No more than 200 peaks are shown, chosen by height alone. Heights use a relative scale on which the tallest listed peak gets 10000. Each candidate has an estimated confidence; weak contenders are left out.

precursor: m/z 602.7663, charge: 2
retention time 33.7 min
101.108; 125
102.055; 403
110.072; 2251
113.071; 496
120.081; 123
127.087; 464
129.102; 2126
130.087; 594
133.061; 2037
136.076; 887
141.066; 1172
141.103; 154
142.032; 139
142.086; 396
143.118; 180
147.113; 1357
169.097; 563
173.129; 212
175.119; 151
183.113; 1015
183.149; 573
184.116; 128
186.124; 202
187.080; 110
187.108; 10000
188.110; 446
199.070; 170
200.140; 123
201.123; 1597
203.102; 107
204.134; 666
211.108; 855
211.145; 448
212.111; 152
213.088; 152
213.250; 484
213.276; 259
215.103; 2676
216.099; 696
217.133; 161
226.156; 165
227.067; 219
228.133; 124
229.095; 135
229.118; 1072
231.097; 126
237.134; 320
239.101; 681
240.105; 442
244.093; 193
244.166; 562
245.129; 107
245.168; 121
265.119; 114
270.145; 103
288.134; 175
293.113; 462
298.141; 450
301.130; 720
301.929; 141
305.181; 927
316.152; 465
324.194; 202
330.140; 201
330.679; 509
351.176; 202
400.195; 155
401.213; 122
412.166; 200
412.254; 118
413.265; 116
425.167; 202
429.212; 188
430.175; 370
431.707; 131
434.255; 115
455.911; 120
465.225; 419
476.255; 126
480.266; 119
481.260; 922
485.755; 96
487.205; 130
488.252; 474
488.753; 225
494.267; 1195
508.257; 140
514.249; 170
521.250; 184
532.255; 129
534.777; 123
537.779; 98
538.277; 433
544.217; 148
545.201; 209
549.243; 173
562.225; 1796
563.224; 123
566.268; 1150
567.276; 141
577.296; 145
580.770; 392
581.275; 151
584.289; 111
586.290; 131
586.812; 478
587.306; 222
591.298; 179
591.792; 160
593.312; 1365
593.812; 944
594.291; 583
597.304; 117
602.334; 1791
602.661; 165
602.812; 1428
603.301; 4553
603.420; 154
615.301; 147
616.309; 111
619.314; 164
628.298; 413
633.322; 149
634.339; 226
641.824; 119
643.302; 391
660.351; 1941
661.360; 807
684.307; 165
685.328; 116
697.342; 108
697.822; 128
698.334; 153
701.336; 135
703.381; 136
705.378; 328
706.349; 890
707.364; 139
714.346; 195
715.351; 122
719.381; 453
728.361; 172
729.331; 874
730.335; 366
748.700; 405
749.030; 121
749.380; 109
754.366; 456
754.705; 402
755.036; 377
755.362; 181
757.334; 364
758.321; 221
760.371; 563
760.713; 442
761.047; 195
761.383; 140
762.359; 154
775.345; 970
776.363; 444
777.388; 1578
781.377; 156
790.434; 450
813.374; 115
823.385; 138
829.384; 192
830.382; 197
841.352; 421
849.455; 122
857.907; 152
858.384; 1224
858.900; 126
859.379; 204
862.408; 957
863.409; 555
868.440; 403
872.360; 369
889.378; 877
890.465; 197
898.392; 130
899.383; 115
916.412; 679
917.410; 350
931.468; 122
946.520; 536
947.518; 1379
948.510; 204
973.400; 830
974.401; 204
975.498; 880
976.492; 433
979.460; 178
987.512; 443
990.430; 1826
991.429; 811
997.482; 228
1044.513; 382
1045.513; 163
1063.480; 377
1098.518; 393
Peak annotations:
133.061 → y1
425.167 → y3
562.225 → y4
775.345 → y6
889.378 → y7
990.430 → y8
215.103 → b2
316.152 → b3
643.302 → b6
244.093 → y2-H2O
544.217 → y4-H2O
545.201 → y4-NH3
757.334 → y6-H2O
758.321 → y6-NH3
872.360 → y7-NH3
973.400 → y8-NH3
487.205 → y8-NH3^2
298.141 → b3-H2O
762.359 → b7-H2O
187.108 → a2
330.140 → int(TNN)
351.176 → int(NVH)
400.195 → int(VHY)
429.212 → int(VTNN)
430.175 → int(HYE)
102.055 → immonium E
110.072 → immonium H
136.076 → immonium Y
188.110 → a2 M+1
563.224 → y4 M+1
974.401 → y8-NH3 M+1
991.429 → y8 M+1
Candidate: DVTNNVHYEN
Match confidence: 99%
PTMs: none
Mass error: +2.0 ppm
Source protein: Septin-7 (Septin7, O55131)
Location: 298-307
Neutral mass: 1203.518 Da

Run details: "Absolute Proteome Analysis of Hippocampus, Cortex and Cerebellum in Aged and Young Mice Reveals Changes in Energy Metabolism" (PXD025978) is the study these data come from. Sampled organism(s): Mus musculus. Conditions of this sample: strain: C57BL/10J; extract: SDS lysate, MED FASP LysC and trypsin digest. Enzymatic digestion was performed using trypsin. Instrument: Q Exactive HF, HCD.